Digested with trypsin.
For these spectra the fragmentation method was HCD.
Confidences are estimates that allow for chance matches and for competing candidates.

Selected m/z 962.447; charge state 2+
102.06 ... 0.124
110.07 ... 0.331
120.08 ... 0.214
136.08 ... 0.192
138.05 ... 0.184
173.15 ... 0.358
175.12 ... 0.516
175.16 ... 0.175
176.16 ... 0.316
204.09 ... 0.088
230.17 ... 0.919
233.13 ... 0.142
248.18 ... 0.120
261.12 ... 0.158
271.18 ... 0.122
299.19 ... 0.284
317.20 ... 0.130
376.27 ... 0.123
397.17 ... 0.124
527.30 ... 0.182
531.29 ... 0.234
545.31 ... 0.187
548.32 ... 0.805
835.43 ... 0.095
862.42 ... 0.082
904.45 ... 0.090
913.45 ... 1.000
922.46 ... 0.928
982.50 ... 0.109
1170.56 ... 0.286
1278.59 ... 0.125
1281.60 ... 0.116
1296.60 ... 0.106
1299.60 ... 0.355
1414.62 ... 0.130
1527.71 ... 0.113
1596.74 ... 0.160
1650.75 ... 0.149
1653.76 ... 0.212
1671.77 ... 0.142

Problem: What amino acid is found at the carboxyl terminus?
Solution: R, that is, arginine.

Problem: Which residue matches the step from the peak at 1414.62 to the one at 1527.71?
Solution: Spacing 113.09 -> leucine or isoleucine (L/I), residue mass 113.08.

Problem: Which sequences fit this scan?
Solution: {"[TMT6plex]-S[Phospho]IDEGMFSAEPYLR": "high, 99%"}

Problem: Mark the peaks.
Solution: 175.12 y1+, 548.32 y4+, 835.43 y7+, 982.50 y8+, 1170.56 y10+, 1299.60 y11+, 1414.62 y12+, 1527.71 y13+, 397.17 b1+, 271.18 y2-NH3+, 531.29 y4-NH3+, 1281.60 y11-H2O+, 527.30 b3-H3PO4+, 1278.59 b10-H3PO4+, 913.45 precursor-H3PO4++, 233.13 int. PY-CO, 261.12 int. PY, 102.06 immonium E, 120.08 immonium F, 136.08 immonium Y, 230.17 cleaved tag

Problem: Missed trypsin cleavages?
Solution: None were missed.